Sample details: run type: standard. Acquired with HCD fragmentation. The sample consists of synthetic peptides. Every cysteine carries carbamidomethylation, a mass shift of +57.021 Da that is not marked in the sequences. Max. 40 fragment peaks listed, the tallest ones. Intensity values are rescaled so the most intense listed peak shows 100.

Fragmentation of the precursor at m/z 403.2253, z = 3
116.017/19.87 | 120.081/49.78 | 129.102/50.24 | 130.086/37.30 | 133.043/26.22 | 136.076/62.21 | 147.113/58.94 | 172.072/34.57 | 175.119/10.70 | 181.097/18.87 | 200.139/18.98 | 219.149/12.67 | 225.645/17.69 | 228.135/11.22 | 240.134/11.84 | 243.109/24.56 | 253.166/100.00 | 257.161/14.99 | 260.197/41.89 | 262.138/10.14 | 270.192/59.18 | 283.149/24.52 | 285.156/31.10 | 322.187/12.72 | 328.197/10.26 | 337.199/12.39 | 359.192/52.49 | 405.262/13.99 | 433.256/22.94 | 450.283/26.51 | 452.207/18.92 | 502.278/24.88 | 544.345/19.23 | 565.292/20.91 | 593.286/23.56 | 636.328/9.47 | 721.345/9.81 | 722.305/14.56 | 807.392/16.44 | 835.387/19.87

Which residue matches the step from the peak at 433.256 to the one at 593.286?
The peaks are 160.030 apart, matching cysteine (C) with carbamidomethylation with residue mass 160.031.

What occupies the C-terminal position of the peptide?
Lysine [K].

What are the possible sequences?
1. LRYCAGNIIK (0.99)

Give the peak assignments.
253.166 -> b2-NH3, 136.076 -> imm Y, 270.192 -> b2, 147.113 -> y1, 129.102 -> y1-H2O, 260.197 -> y2, 130.086 -> y1-NH3, 172.072 -> internal GN, 285.156 -> internal GNI, 133.043 -> imm C(cam), 243.109 -> internal AGN, 593.286 -> b4, 433.256 -> b3, 565.292 -> a4, 835.387 -> b7, 544.345 -> y5, 200.139 -> internal NI-CO, 807.392 -> a7, 405.262 -> a3, 228.135 -> internal NI, 721.345 -> b6

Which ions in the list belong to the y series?
y1, y2 and y5.

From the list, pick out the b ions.
b2, b3, b4, b6 and b7.